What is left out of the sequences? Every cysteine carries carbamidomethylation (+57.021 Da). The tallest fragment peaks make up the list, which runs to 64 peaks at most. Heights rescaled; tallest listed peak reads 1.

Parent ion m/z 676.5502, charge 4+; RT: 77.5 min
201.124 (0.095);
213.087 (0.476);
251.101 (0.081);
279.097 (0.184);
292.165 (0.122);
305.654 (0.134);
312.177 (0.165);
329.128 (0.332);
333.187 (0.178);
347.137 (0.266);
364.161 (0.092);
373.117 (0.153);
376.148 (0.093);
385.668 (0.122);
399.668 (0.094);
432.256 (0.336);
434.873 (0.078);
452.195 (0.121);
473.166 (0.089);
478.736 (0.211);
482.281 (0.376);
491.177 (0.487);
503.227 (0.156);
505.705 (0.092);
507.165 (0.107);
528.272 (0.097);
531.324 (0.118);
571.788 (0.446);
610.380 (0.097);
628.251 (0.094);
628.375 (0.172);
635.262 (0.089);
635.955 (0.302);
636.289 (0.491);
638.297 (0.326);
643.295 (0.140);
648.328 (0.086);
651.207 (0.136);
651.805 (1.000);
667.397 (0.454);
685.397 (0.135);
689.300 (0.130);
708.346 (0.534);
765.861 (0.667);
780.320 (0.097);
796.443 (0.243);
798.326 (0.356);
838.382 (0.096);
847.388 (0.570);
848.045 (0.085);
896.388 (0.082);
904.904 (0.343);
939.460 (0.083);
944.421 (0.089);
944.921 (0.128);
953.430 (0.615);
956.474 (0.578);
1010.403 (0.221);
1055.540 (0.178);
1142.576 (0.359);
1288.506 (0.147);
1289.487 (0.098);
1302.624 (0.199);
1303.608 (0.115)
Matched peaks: y11(2+) = 651.805; y13(2+) = 765.861; y16(2+) = 953.430; y8 = 956.474; y14(2+) = 847.388; y12(2+) = 708.346; y16(3+)+i = 636.289; internal-PDYD = 491.177; internal-PD = 213.087; y6 = 667.397; y10(2+) = 571.788; y4 = 482.281; y10 = 1142.576; b6 = 798.326; y15(2+) = 904.904; internal-CSV-H2O = 329.128; b5 = 638.297; y16(3+) = 635.955; internal-CSV = 347.137; y7 = 796.443; b8 = 1010.403; y8(2+) = 478.736; internal-DY = 279.097; y9 = 1055.540; y2 = 312.177; internal-CPD = 373.117; b10 = 1288.506; y11-NH3(2+) = 643.295; y17(3+) = 689.300; y16-NH3(2+) = 944.921; b2 = 292.165; b3 = 452.195; internal-CSVC = 507.165; y9(2+) = 528.272; b6-H2O = 780.320; y5 = 610.380; y14-H2O(2+) = 838.382; b6(2+) = 399.668; internal-PDY = 376.148; b8(2+) = 505.705; y16-H2O(2+) = 944.421; y15-NH3(2+) = 896.388; internal-DY-CO = 251.101; y11(3+) = 434.873
Plausible peptides:
  YKCSVCPDYDLCSVCEGKGLHR	99%
Modifications: only the fixed ones; Calculated monoisotopic mass: 2702.1709 Da; Explained intensity: 82%; Bond coverage: 17 of 21; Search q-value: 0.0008; Measured neutral mass: 2702.172 Da; Residues whose order the peaks leave open: Y1-K2, S4-V5, G19-L20, H21-R22

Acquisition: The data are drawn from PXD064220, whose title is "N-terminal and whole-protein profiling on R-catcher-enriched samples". The sample was sourced from Homo sapiens. Conditions of this sample: material: cell line lysate, R-catcher-enriched proteins; treatment: R-catcher pull-down (N-terminal arginylation binder); extract: whole-protein tryptic digest, high-pH RPLC fractionated; fraction: high-pH fraction 02. The digesting enzyme was trypsin. Instrument: Q Exactive (fragmentation by HCD).